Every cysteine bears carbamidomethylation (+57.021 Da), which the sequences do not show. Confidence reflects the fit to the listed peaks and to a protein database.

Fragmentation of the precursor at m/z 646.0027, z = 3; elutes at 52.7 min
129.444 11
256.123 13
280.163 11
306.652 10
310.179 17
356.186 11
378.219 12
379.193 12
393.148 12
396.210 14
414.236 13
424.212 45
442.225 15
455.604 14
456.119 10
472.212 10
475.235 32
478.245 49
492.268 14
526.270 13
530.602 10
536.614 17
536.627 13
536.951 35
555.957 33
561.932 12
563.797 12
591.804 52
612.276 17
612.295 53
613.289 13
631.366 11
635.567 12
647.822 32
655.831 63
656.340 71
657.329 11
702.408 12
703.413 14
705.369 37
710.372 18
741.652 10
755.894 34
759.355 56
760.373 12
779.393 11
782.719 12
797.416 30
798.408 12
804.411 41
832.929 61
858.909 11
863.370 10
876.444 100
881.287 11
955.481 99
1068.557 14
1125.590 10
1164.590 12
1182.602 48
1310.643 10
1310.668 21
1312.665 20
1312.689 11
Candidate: AISGPTVQGGLPVFHWNR, probability 0.99
Mods: none
Chemical formula: C89H134N26O23
Calculated monoisotopic mass: 1935.0115 Da
Error: -13.0 ppm
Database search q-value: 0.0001
Stretches of unproven order: A1-I2, P12-V13, W16-R18
Peak labels: 475.235: y3; 612.295: y4; 306.652: y4++; 759.355: y5; 955.481: y7; 478.245: y7++; 1068.557: y8; 1125.590: y9; 1182.602: y10; 591.804: y10++; 1310.668: y11; 655.831: y11++; 705.369: y12++; 755.894: y13++; 804.411: y14++; 832.929: y15++; 876.444: y16++; 526.270: y8-NH3++

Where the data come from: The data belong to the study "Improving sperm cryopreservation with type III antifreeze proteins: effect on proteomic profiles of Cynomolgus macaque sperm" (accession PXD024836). Experimental condition: organism: Macaca fascicularis; material: sperm. Proteins were proteolysed with trypsin. Tandem mass spectra were obtained on timsTOF Pro.